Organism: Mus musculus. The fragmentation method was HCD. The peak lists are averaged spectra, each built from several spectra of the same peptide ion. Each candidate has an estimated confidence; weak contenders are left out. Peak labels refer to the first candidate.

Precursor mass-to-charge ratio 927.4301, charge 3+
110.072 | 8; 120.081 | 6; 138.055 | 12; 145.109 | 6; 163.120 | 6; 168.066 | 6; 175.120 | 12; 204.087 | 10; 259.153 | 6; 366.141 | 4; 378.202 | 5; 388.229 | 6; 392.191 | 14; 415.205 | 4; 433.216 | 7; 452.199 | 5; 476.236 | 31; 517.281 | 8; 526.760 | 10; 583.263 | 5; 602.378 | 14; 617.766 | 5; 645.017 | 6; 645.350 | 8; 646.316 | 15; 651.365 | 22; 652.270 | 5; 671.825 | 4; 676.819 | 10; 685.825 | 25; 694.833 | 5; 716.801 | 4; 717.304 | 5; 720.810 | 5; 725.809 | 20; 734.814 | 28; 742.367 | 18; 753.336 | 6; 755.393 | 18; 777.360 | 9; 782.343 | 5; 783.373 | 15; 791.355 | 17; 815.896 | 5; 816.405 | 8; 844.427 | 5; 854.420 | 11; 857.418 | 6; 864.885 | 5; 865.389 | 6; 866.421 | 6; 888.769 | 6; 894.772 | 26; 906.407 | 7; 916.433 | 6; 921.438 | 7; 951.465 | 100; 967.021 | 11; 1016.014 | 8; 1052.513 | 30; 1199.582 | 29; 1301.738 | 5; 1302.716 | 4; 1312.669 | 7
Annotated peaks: 175.120 (y1), 388.229 (y3), 646.316 (y5), 783.373 (y6), 392.191 (y6++), 854.420 (y7), 951.465 (y8), 476.236 (y8++), 1052.513 (y9), 526.760 (y9++), 1199.582 (y10), 1312.669 (y11), 259.153 (b1), 433.216 (b3), 583.263 (b9++), 734.814 (b12++), 791.355 (b13++), 864.885 (b14++), 415.205 (b3-H2O), 755.393 (b6-H3PO4), 378.202 (b6-H3PO4++), 617.766 (b10-H2O++), 685.825 (b12-H3PO4++), 725.809 (b12-H2O++), 742.367 (b13-H3PO4++), 782.343 (b13-H2O++), 815.896 (b14-H3PO4++), 866.421 (b15-H3PO4++), 906.407 (b15-H2O++), 894.772 (p-H3PO4+++), 110.072 (H immonium), 120.081 (F immonium), 145.109 (cleaved tag), 816.405 (b14-H3PO4++ isotope), 865.389 (b14++ isotope)
Likeliest peptide: [iTRAQ4plex]-NSSPRS[Phospho]PTNSSEIFTPAHEENVR
Confidence in the match: 80%
Alternative assignments: [iTRAQ4plex]-NSS[Phospho]PRSPTNSSEIFTPAHEENVR 15%